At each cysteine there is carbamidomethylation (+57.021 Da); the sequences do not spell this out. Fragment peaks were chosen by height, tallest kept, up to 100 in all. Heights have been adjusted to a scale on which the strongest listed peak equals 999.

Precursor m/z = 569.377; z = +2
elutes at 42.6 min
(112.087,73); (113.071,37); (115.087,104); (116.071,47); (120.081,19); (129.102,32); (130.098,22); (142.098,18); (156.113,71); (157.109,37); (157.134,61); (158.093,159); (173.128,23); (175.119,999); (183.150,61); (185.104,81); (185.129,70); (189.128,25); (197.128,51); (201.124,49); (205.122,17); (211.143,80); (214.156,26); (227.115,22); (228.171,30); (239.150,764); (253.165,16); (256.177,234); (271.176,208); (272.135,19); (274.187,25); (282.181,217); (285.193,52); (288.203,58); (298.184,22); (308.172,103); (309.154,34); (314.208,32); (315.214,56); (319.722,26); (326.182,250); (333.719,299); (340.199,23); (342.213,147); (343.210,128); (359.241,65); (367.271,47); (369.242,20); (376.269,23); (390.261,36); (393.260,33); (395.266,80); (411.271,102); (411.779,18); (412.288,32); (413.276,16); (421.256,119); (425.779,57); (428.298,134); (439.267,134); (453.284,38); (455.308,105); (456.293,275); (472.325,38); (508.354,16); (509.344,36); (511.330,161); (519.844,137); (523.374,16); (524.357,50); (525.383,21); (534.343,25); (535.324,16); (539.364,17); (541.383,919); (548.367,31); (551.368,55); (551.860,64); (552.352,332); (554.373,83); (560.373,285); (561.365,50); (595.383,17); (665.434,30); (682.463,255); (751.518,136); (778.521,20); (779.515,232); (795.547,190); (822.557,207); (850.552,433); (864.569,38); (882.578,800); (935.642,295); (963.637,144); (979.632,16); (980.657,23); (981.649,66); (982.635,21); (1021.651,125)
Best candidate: VRSLLPLALR [99%]
PTMs: none | Calculated mass: 1136.7394 Da | Intensity explained: 75% | Residues whose order the peaks leave open: none
Annotated peaks: 112.09: Imm-R-17, 157.11: y1-18, 157.13: internal LA-28, 158.09: y1-17, 173.13: internal SL-28, 175.12: y1, 183.15: internal LP-28, 185.13: internal LA, 201.12: internal SL, 211.14: internal LP, 239.15: b2-17, 256.18: b2, 271.18: y2-17, 282.18: internal PLA, 285.19: b5^2, 288.20: y2, 314.21: internal SLL, 315.21: a3, 326.18: b3-17, 333.72: b6^2, 342.21: y3-17, 343.21: b3, 359.24: y3, 390.26: b7^2, 395.27: internal LPLA, 425.78: b8^2, 428.30: a4, 439.27: b4-17, 456.29: b4, 472.33: y4, 511.33: y9-17^2, 519.84: y9^2, 551.37: b5-18, 552.35: b5-17, 560.37: prec-18^2, 665.43: y6-17, 682.46: y6, 751.52: a7, 778.52: y7-17, 779.52: b7, 795.55: y7, 822.56: a8, 850.55: b8, 864.57: y8-18, 882.58: y8, 935.64: a9, 963.64: b9, 1021.65: y9-17

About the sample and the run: Experimental condition: run type: standard. Dissociation method: HCD. Source: synthetic peptides.